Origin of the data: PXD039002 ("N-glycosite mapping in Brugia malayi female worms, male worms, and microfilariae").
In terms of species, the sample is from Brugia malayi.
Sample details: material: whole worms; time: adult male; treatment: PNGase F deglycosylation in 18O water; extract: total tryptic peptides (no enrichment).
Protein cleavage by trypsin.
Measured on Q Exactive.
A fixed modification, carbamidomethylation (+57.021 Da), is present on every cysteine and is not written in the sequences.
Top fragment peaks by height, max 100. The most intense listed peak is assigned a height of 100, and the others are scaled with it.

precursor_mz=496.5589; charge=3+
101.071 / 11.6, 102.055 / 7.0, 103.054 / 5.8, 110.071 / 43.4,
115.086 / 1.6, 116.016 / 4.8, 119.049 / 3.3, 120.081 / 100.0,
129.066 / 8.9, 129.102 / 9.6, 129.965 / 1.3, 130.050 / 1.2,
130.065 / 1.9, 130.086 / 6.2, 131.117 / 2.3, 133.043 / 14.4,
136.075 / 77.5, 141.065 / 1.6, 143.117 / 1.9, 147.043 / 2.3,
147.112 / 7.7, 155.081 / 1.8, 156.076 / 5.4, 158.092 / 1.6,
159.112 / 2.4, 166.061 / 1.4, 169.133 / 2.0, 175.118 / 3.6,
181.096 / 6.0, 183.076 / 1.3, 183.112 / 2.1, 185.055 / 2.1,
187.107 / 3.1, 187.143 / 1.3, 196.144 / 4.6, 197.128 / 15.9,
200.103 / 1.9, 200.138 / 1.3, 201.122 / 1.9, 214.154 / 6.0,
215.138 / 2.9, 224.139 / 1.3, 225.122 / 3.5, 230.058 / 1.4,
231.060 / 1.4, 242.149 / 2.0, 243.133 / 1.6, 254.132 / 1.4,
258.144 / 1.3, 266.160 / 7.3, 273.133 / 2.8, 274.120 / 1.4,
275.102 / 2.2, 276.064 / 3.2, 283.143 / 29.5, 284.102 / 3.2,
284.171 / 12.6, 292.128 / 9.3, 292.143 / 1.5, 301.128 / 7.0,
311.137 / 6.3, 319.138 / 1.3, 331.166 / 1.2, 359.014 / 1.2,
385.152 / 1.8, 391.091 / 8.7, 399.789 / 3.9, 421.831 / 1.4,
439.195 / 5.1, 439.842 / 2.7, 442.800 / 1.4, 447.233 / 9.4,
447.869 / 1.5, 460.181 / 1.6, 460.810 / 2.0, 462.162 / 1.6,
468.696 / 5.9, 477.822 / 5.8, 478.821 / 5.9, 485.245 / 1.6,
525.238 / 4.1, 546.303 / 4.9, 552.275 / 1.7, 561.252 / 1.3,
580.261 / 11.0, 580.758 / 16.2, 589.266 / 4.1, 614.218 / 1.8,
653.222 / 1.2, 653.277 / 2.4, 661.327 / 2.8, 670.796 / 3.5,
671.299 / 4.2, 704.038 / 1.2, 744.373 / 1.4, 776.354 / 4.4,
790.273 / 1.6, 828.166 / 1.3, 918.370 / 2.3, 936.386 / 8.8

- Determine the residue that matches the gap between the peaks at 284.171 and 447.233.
  A difference of 163.062 is observed; it matches tyrosine (Y), residue mass 163.063.

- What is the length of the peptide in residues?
  Peptide length = 11 residues.

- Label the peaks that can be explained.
  147.112 (y1 +K), 284.171 (y2 +H), 447.233 (y3 +Y), 546.303 (y4 +V), 661.327 (y5 +D), 331.166 (y5^2+), 776.354 (y6 +D), 936.386 (y7 +C), 468.696 (y7^2+), 525.238 (y8^2+ +I), 589.266 (y9^2+ +Q), 670.796 (y10^2+ +Y), 311.137 (b2 +FY), 439.195 (b3 +Q), 552.275 (b4 +I), 129.102 (y1-18), 130.086 (y1-17), 266.160 (y2-18), 918.370 (y7-18), 460.181 (y7-17^2+), 580.261 (y9-18^2+), 580.758 (y9-17^2+), 283.143 (a2), 214.154 (int(QI-28)), 231.060 (int(DD)), 242.149 (int(QI)), 273.133 (int(YH-28)), 274.120 (int(IC)), 276.064 (int(CD)), 292.128 (int(YQ)), 301.128 (int(YH)), 391.091 (int(CDD)), 101.071 (imm. Q), 110.071 (imm. H), 120.081 (imm. F), 133.043 (imm. C(cam)), 136.075 (imm. Y), 671.299 (y10^2+ isotope)

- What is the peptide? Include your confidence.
  FYQICDDVYHK
Est. probability: 99%
Close rivals: -

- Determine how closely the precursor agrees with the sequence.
  With a calculated m/z of 496.5590, the error comes to -0.2 ppm.

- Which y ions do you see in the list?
  y1, y2, y3, y4, y5, y6, y7, y8, y9 and y10.

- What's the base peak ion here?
  That peak, m/z 120.081, is imm. F: the immonium ion of phenylalanine.

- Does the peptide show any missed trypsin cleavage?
  Zero missed sites.